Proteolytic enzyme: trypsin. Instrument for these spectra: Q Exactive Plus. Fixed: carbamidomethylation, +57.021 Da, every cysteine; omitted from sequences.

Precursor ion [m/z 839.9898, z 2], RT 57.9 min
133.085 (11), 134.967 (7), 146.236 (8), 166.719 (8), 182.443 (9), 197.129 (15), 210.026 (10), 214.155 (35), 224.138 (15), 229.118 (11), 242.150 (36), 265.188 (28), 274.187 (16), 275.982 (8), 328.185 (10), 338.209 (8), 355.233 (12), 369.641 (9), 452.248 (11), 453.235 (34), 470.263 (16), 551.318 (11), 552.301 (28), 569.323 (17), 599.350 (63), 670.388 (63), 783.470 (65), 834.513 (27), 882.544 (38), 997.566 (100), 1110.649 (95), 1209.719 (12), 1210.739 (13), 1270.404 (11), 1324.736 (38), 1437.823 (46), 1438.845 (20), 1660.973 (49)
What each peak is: {"int PV": 197.129, "a2+": 214.155, "b2-H2O+": 224.138, "int LD": 229.118, "b2+": 242.150, "y2+": 274.187, "int LDV": 328.185, "b3-NH3+": 338.209, "b3+": 355.233, "b4-H2O+": 452.248, "b4-NH3+": 453.235, "b4+": 470.263, "b5-H2O+": 551.318, "b5-NH3+": 552.301, "b5+": 569.323, "y5+": 599.350, "y6+": 670.388, "y7+": 783.470, "y8+": 882.544, "y9+": 997.566, "y10+": 1110.649, "y11+": 1209.719, "y12+": 1324.736, "y13+": 1437.823}
Top candidate: QILDVLDVIAPVEVR - 75% / QILDVIDVIAPVEVR - 25%
These differ only by I and L, which have the same mass.